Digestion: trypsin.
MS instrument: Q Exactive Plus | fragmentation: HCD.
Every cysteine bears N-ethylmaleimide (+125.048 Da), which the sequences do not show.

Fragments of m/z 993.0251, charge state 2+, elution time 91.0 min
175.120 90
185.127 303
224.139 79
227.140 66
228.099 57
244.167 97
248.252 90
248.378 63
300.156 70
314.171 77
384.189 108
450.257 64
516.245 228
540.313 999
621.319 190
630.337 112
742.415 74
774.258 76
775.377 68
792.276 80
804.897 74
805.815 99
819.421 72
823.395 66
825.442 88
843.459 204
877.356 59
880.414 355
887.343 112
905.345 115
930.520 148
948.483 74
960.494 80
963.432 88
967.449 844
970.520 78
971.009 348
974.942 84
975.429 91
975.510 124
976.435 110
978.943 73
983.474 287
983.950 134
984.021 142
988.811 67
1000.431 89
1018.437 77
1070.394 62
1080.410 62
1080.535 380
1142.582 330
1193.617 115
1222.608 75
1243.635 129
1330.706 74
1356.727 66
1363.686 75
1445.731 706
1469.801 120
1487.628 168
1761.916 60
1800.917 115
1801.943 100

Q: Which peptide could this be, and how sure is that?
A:
- GR[+10.0083]YELLTPQVYDQVQR[+10.0083] [0.99]

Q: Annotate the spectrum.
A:
ion	m/z
y1 +R[+10.0083]	185.127
y4 +QVQ	540.313
y9	1142.582
y10 +T	1243.635
y11 +L	1356.727
y12 +L	1469.801
y14 +YE	1761.916
b2 +GR[+10.0083]	224.139
b4 +YE	516.245
b6 +LL	742.415
b7 +T	843.459
b11	1330.706
b12 +D	1445.731
b15 +QVQ	1800.917
prec-H2O²⁺	984.021